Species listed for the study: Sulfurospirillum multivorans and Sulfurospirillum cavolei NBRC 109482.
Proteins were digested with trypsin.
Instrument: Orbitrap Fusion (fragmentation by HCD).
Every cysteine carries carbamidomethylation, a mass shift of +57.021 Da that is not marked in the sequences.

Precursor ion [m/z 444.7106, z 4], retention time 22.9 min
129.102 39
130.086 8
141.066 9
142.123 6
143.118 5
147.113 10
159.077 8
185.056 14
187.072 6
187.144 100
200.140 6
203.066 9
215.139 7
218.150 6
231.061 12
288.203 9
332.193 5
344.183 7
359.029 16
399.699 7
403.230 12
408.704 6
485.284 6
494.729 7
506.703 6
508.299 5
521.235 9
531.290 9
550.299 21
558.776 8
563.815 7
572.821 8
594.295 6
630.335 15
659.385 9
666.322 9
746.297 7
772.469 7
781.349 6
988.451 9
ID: TIDDGSAKGDEHFANAK (high, 99%)
Modified residues: none
Elemental formula: C74H114N22O29
Matched intensity: 71%
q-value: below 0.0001
Neutral mass: 1774.813 Da
Stretches of unproven order: T1-I2, G5-S6, G9-D10
Labelled peaks:
147.113 y1
218.150 y2
332.193 y3
403.230 y4
550.299 y5
344.183 y6(2+)
408.704 y7(2+)
988.451 y9
494.729 y9(2+)
558.776 y10(2+)
594.295 y11(2+)
666.322 y13(2+)
781.349 y15(2+)
521.235 y15(3+)
215.139 b2
129.102 y1-H2O
130.086 y1-NH3
200.140 y2-H2O
399.699 y7-H2O(2+)
187.144 a2
141.066 internal-SA-H2O
159.077 internal-SA
203.066 internal-DD-CO
231.061 internal-DD